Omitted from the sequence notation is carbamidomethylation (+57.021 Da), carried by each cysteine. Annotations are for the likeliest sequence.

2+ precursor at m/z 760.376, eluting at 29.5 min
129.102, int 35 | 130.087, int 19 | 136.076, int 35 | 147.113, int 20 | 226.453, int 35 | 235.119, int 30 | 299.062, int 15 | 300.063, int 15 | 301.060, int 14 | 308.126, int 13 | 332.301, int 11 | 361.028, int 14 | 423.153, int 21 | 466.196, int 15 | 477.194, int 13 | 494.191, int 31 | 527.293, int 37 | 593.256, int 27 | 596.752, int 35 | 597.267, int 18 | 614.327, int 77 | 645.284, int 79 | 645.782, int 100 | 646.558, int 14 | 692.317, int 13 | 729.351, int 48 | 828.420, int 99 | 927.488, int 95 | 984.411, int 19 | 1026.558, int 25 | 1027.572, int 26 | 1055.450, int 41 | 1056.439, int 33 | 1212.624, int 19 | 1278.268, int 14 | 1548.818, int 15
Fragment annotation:
527.293: y(5)
614.327: y(6) +S
729.351: y(7) +D
828.420: y(8) +V
927.488: y(9) +V
1026.558: y(10) +V
1212.624: y(12) +DA
308.126: b(3) +SGY
423.153: b(4) +D
494.191: b(5) +A
593.256: b(6) +V
692.317: b(7) +V
466.196: a(5)
136.076: Imm-Y
Peptide matches:
- SGYDAVVVDSPPTGR, very strong
Modified residues: none | Molecular formula: C65H102N18O24 | Monoisotopic mass: 1518.7314 Da | Intensity explained: 47% | Cleavages seen: 8 of 14 | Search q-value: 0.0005 | Observed mass: 1518.737 Da | Order not shown by the fragments: S1-Y3, P11-R15

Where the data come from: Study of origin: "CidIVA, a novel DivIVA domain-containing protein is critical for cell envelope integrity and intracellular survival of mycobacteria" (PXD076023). Experimental condition: organism: Mycobacterium smegmatis; material: cell lysate immunoprecipitate; treatment: anti-FLAG pull-down; time: 12 h growth. Proteins were digested with trypsin. The fragmentation method was HCD, and the measurements were made on orbitrap.